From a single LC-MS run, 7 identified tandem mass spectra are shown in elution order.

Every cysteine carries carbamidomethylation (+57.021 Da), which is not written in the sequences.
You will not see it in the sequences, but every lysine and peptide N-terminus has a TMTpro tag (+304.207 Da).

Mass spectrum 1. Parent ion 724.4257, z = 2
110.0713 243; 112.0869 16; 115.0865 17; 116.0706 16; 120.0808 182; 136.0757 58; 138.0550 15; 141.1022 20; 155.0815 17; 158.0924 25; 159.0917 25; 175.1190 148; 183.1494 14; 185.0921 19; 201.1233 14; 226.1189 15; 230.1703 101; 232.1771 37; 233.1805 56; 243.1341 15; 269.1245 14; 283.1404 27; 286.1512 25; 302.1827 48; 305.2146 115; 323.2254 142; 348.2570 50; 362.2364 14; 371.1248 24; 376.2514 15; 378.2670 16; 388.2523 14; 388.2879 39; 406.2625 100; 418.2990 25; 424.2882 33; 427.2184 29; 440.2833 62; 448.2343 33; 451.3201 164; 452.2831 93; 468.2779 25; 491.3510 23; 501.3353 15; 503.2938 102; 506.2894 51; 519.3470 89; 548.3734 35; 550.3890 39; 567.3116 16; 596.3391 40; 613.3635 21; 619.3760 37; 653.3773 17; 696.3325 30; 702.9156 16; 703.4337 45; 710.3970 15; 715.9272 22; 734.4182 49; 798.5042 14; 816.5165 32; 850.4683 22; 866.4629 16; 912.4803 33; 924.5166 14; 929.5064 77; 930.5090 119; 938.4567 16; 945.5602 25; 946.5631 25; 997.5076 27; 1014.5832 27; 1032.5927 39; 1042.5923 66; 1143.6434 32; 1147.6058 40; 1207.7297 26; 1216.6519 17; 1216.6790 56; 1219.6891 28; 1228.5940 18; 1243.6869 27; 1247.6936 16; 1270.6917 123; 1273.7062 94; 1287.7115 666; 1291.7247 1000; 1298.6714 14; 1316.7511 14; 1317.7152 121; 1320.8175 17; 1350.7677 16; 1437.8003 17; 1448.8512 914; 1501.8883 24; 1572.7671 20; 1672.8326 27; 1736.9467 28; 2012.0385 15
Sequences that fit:
  TLPSLESLQR (high, 90%)
Protein's organism: Rattus norvegicus
Interpreted peaks: 112.0869 = imm. R-NH3; 158.0924 = y1-NH3; 175.1190 = y1; 286.1512 = y2-NH3; 305.2146 = intact tag; 378.2670 = a1; 406.2625 = b1; 491.3510 = a2; 501.3353 = b2-H2O; 503.2938 = y4; 519.3470 = b2; 703.4337 = b4; 798.5042 = b5-H2O; 816.5165 = b5; 912.4803 = y8-NH3; 929.5064 = y8; 945.5602 = b6; 946.5631 = b6 13C; 1014.5832 = b7-H2O; 1032.5927 = b7; 1042.5923 = y9

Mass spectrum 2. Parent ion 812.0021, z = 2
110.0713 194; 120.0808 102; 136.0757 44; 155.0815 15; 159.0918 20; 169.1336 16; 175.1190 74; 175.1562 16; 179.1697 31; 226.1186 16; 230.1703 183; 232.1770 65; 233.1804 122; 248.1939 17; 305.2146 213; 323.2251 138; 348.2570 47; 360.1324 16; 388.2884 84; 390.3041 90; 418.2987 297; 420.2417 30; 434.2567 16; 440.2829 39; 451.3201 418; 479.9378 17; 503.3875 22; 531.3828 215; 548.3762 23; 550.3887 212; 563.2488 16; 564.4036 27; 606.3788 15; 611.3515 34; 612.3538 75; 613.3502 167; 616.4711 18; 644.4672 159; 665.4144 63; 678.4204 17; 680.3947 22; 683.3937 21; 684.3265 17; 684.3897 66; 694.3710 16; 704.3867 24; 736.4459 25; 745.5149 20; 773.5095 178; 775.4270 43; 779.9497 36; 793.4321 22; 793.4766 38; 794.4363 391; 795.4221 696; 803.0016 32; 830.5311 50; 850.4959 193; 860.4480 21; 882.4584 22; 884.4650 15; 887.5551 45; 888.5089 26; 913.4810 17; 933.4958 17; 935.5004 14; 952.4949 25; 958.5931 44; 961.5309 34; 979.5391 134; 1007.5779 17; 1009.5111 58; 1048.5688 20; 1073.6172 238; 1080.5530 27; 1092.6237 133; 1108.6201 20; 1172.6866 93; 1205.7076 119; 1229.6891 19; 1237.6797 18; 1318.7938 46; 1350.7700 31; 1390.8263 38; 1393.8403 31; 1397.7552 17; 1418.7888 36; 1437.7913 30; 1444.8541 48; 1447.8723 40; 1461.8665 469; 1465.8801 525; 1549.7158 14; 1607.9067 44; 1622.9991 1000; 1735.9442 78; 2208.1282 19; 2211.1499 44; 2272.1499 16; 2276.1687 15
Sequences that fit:
  LLLEGGADVK (very high, 99%)
Protein's organism: Rattus norvegicus
Interpreted peaks: 305.2146 = intact tag; 390.3041 = a1; 418.2987 = b1; 451.3201 = y1; 503.3875 = a2; 531.3828 = b2; 550.3887 = y2; 616.4711 = a3; 644.4672 = b3; 665.4144 = y3; 736.4459 = y4; 745.5149 = a4; 773.5095 = b4; 793.4766 = y5; 803.0016 = parent-H2O++; 830.5311 = b5; 850.4959 = y6; 887.5551 = b6; 958.5931 = b7; 961.5309 = y7-H2O; 979.5391 = y7; 1073.6172 = b8; 1092.6237 = y8; 1172.6866 = b9; 1205.7076 = y9; 1622.9991 = parent

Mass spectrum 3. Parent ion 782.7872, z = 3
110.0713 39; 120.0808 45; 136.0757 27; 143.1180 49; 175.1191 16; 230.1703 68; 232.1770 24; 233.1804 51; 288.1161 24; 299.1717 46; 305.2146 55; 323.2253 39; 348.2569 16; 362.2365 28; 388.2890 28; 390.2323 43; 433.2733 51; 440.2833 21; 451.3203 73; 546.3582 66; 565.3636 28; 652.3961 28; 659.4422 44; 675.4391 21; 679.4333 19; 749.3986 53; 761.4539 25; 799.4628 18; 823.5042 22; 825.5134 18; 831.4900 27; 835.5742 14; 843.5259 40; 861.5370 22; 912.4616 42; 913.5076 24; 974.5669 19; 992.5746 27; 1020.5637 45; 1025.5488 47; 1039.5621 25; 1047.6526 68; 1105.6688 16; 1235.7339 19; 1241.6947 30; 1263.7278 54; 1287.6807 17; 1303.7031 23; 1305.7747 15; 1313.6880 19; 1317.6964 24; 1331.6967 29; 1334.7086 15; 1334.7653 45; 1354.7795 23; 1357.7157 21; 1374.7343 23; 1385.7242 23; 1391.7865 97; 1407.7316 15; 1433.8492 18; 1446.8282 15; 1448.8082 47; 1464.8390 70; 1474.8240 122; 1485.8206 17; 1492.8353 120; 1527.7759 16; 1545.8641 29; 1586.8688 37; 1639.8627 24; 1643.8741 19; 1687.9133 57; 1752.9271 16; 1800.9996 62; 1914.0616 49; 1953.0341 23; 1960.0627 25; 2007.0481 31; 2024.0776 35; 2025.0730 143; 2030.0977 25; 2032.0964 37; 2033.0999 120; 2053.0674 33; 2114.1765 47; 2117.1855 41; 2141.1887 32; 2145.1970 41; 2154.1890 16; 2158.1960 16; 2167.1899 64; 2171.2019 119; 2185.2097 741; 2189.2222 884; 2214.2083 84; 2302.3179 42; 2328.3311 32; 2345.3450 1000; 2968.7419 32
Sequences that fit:
  GAILTTMLATRNFSGGK (high, 90%)
Protein's organism: Rattus norvegicus
Interpreted peaks: 120.0808 = imm. F; 305.2146 = intact tag; 362.2365 = b1; 433.2733 = b2; 451.3203 = y1; 546.3582 = b3; 565.3636 = y3; 652.3961 = y4; 659.4422 = b4; 799.4628 = y5; 843.5259 = b6-H2O; 861.5370 = b6; 913.5076 = y6; 974.5669 = b7-H2O; 992.5746 = b7; 1105.6688 = b8; 1241.6947 = y9; 1354.7795 = y10; 1433.8492 = b11; 1485.8206 = y11; 1586.8688 = y12; 1687.9133 = y13; 1800.9996 = y14

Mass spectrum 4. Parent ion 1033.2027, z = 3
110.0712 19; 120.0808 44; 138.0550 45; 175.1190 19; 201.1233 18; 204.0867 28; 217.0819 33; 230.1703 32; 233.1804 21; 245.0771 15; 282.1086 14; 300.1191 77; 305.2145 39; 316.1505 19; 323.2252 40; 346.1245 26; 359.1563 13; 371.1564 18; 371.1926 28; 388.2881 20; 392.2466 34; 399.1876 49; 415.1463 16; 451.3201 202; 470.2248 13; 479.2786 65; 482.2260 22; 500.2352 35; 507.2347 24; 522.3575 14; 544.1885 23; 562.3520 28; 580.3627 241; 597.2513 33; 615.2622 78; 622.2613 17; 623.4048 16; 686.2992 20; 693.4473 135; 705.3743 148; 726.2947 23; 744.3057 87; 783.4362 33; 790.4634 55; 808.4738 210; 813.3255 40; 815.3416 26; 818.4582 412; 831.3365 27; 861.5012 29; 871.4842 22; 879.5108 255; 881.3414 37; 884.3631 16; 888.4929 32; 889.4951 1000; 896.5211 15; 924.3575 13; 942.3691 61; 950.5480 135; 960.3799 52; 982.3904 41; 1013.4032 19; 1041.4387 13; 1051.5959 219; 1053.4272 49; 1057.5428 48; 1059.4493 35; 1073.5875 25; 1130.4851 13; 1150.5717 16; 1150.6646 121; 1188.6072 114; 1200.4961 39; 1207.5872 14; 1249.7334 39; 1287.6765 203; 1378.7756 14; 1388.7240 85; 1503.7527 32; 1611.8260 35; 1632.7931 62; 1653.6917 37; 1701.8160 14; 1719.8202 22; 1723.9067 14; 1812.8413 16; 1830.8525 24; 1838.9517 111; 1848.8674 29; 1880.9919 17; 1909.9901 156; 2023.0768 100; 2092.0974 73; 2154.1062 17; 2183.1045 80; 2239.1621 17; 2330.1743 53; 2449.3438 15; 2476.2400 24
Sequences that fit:
  SSPEIAPSDVTDESEVVTAADIEK (very high, 99%)
Protein's organism: Rattus norvegicus
Interpreted peaks: 201.1233 = int. VT; 217.0819 = int. TD; 245.0771 = int. DE; 282.1086 = int. PSD-H2O; 300.1191 = int. PSD; 305.2145 = intact tag; 316.1505 = int. DVT; 346.1245 = int. TDE; 359.1563 = int. TAAD; 371.1564 = int. APSD; 371.1926 = int. AADI; 392.2466 = b1; 399.1876 = int. PSDV; 451.3201 = y1; 479.2786 = b2; 500.2352 = int. PSDVT; 562.3520 = y2-H2O; 580.3627 = y2; 615.2622 = int. PSDVTD; 693.4473 = y3; 705.3743 = b4; 790.4634 = y4-H2O; 808.4738 = y4; 818.4582 = b5; 861.5012 = y5-H2O; 871.4842 = b6-H2O; 879.5108 = y5; 889.4951 = b6; 950.5480 = y6; 1051.5959 = y7; 1073.5875 = b8; 1150.6646 = y8; 1188.6072 = b9; 1249.7334 = y9; 1287.6765 = b10; 1378.7756 = y10; 1388.7240 = b11; 1503.7527 = b12; 1632.7931 = b13; 1701.8160 = b14-H2O; 1719.8202 = b14; 1830.8525 = b15-H2O; 1848.8674 = b15; 1909.9901 = y15

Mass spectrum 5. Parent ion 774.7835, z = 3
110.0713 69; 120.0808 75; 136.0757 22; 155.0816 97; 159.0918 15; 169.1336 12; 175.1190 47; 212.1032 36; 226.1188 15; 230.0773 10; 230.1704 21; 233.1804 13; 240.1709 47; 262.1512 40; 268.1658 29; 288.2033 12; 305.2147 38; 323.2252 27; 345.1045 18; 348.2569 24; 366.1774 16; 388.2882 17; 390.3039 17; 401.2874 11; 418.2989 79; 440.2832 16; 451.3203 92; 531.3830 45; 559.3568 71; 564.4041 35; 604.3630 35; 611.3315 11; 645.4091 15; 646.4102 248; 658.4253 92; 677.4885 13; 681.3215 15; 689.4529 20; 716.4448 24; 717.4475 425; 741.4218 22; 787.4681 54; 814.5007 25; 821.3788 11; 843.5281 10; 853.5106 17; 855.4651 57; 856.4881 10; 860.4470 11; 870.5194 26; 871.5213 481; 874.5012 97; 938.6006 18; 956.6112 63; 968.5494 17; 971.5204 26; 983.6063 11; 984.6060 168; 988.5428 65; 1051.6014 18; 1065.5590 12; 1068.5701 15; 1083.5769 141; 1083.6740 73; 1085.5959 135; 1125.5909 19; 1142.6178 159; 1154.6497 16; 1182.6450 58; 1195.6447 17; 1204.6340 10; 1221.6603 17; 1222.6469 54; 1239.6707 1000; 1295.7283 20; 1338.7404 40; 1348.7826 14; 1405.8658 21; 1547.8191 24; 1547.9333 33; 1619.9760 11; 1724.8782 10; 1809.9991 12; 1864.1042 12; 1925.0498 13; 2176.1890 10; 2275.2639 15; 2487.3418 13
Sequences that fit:
  LLDAPGIVPGPNSEVGTILR (very high, 99%)
Interpreted peaks: 155.0816 = int. PG; 175.1190 = y1; 212.1032 = int. PN; 226.1188 = int. APG; 268.1658 = int. PGI; 288.2033 = y2; 305.2147 = intact tag; 366.1774 = int. PGPN; 390.3039 = a1; 401.2874 = y3; 418.2989 = b1; 531.3830 = b2; 559.3568 = y5; 611.3315 = y12-H2O++; 646.4102 = b3; 658.4253 = y6; 689.4529 = a4; 717.4475 = b4; 787.4681 = y7; 814.5007 = b5; 843.5281 = a6; 853.5106 = b6-H2O; 856.4881 = y8-H2O; 871.5213 = b6; 874.5012 = y8; 956.6112 = a7; 971.5204 = y9-NH3; 984.6060 = b7; 988.5428 = y9; 1068.5701 = y10-NH3; 1083.6740 = b8; 1085.5959 = y10; 1125.5909 = y11-NH3; 1142.6178 = y11; 1221.6603 = y12-H2O; 1222.6469 = y12-NH3; 1239.6707 = y12; 1338.7404 = y13

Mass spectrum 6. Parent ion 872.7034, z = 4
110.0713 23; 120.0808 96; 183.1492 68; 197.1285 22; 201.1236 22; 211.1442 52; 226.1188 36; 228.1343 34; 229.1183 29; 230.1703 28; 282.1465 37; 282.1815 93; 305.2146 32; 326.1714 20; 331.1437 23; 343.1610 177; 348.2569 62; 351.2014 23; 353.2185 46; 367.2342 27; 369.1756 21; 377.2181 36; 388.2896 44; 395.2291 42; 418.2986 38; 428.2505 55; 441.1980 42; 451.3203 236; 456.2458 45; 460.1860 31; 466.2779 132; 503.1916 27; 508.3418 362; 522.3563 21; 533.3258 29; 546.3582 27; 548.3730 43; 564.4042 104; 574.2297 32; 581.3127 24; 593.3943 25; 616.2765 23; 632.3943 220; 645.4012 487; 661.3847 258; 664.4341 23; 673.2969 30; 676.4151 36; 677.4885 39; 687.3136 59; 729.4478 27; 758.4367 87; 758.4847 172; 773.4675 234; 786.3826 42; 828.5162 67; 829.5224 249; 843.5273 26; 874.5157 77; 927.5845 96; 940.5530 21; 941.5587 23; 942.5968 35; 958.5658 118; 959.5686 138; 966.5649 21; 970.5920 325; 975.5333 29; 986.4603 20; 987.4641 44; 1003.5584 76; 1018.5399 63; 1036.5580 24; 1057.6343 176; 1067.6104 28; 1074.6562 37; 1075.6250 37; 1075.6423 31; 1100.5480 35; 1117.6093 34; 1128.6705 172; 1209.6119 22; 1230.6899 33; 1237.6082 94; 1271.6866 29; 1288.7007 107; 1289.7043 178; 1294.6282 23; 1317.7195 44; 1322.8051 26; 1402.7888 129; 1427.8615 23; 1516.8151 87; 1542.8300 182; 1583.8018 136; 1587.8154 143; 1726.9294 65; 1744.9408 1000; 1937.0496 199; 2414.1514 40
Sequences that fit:
  DLVPVVFPGPVSQEGCCQFTCELLK (high, 90%)
Protein's organism: Rattus norvegicus
Interpreted peaks: 120.0808 = imm. F; 305.2146 = intact tag; 451.3203 = y1; 533.3258 = b2; 564.4042 = y2; 632.3943 = b3; 677.4885 = y3; 729.4478 = b4; 828.5162 = b5; 927.5845 = b6; 966.5649 = y5; 1067.6104 = y6; 1074.6562 = b7; 2414.1514 = y18

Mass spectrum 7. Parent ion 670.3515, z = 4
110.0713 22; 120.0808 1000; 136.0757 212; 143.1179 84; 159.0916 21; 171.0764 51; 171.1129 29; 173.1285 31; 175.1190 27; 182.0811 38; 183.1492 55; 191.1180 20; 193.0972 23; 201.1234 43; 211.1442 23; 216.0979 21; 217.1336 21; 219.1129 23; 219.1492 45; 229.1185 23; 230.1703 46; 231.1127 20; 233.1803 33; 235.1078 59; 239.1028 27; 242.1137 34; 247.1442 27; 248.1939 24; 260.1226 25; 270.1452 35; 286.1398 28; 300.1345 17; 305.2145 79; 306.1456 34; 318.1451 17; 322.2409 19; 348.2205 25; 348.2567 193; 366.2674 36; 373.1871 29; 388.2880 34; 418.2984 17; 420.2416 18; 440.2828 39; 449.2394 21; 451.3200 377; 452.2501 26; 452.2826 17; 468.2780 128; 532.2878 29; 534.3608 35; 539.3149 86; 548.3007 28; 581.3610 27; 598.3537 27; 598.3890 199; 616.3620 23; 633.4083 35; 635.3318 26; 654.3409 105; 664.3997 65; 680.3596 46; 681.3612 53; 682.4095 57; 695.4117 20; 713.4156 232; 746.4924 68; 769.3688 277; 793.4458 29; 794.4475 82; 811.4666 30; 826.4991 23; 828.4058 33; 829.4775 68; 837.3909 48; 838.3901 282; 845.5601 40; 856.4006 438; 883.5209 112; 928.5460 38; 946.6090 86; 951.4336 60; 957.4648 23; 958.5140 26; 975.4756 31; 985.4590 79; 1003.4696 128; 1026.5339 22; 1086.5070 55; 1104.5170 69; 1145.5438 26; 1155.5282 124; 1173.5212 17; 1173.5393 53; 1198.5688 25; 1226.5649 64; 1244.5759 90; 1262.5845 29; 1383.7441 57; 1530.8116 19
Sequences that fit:
  YADDSFTSAFVSTVGIDFK (very high, 99%)
Protein's organism: Rattus norvegicus
Interpreted peaks: 120.0808 = imm. F; 136.0757 = imm. Y; 143.1179 = int. GI-CO; 171.1129 = int. GI; 173.1285 = int. TV-CO; 191.1180 = int. AF-CO; 201.1234 = int. TV; 219.1129 = int. AF; 219.1492 = int. FV-CO; 229.1185 = int. ID; 235.1078 = int. SF; 242.1137 = int. TSA-H2O; 247.1442 = int. FV; 260.1226 = int. TSA; 286.1398 = int. GID; 305.2145 = intact tag; 306.1456 = int. SAF; 440.2828 = a1; 451.3200 = y1; 468.2780 = b1; 539.3149 = b2; 581.3610 = y2-NH3; 598.3890 = y2; 654.3409 = b3; 695.4117 = y3-H2O; 713.4156 = y3; 769.3688 = b4; 826.4991 = y4; 828.4058 = a5; 838.3901 = b5-H2O; 856.4006 = b5; 883.5209 = y5; 975.4756 = a6; 985.4590 = b6-H2O; 1003.4696 = b6; 1086.5070 = b7-H2O; 1104.5170 = b7; 1173.5393 = b8-H2O; 1244.5759 = b9-H2O; 1262.5845 = b9

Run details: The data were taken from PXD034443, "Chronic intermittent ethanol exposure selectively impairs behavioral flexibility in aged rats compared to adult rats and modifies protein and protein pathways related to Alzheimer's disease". The sample comes from Rattus norvegicus. Recorded for this sample: material: hippocampus; time: aged (70 weeks old at start); tmt mix: ethanol gavage and water gavage rats; fraction: 7. The digestion used trypsin. Instrument for these spectra: Q Exactive HF.